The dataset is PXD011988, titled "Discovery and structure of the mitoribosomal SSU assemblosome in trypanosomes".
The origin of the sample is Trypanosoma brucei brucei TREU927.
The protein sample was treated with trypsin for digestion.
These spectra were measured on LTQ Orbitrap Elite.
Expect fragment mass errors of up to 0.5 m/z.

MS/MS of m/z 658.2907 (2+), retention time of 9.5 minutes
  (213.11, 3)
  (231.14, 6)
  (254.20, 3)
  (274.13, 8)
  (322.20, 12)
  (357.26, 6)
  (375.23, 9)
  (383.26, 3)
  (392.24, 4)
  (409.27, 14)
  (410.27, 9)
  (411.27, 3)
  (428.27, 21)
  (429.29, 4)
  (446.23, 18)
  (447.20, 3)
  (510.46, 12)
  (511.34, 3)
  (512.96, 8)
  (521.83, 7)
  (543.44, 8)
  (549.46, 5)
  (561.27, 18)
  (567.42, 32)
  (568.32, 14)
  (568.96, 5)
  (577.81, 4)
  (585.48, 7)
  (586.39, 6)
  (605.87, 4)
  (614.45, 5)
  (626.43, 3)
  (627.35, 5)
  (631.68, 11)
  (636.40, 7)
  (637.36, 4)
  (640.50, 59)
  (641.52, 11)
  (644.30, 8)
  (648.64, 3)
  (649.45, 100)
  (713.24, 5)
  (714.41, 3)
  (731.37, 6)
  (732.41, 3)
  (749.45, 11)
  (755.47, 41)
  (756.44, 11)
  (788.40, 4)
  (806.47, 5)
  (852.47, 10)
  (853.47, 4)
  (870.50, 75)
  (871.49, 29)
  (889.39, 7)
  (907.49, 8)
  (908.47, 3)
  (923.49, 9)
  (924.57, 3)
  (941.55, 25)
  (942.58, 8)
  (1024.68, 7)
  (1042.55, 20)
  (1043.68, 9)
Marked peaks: {"b3": 274.13, "y2": 322.20, "b4-H2O": 357.26, "b4": 375.23, "y3-NH3": 392.24, "y3": 409.27, "b5-H2O": 428.27, "b5": 446.23, "b5 iso1": 447.20, "y4": 510.46, "y4 iso1": 511.34, "y10-H2O++": 512.96, "y10++": 521.83, "b6-H2O": 543.44, "y5-H2O": 549.46, "b6": 561.27, "y5": 567.42, "y5 iso1": 568.32, "y6-H2O": 636.40, "b7-H2O": 644.30, "p-H2O++": 649.45, "b8-H2O": 731.37, "b8-H2O iso1": 732.41, "b8": 749.45, "y7": 755.47, "y7 iso1": 756.44, "b9-H2O": 788.40, "b9": 806.47, "y8-H2O": 852.47, "y8": 870.50, "y8 iso1": 871.49, "b10-H2O": 889.39, "b10": 907.49, "b10 iso1": 908.47, "y9-H2O": 923.49, "y9": 941.55, "y9 iso1": 942.58, "y10": 1042.55, "y10 iso1": 1043.68}
Proposed peptides:
- SGETADTSGTSFR [99%]
Modified residues: none
Elemental formula: C52H82N16O24
Theoretical neutral mass: 1314.5688 Da
Error: -1.5 ppm
Matched intensity: 77%
Bond coverage: 8 of 12
Protein: C2 domain-containing protein (Tb04.29M18.770, Q583I5)
Position in protein: 86-98